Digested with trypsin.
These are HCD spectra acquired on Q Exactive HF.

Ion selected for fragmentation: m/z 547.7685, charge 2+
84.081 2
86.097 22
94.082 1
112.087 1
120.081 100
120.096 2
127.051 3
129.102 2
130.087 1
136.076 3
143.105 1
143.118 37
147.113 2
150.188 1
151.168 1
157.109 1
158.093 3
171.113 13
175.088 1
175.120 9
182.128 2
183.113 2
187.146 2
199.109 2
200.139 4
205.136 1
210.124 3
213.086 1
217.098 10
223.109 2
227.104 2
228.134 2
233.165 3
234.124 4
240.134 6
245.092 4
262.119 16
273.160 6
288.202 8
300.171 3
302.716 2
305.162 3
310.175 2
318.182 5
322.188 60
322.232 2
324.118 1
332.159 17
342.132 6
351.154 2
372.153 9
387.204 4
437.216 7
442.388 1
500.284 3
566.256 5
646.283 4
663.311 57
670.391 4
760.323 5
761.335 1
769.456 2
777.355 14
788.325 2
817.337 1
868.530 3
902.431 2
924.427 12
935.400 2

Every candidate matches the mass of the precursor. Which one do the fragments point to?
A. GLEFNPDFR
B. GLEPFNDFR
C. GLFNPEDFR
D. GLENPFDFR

C, that is, GLFNPEDFR.

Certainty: firm, 99%
Fragment matches:
* 86.097 = imm L/I
* 112.087 = imm R-NH3
* 120.081 = imm F
* 143.118 = a2
* 157.109 = y1-H2O
* 158.093 = y1-NH3
* 171.113 = b2
* 175.120 = y1
* 199.109 = internal PE-CO
* 227.104 = internal PE
* 234.124 = internal FN-CO
* 262.119 = internal FN
* 300.171 = b3-H2O
* 305.162 = y2-NH3
* 318.182 = b3
* 322.188 = y2
* 324.118 = internal PED-H2O
* 332.159 = y5++
* 342.132 = internal PED
* 437.216 = y3
* 566.256 = y4
* 646.283 = y5-NH3
* 663.311 = y5
* 760.323 = y6-NH3
* 777.355 = y6
* 924.427 = y7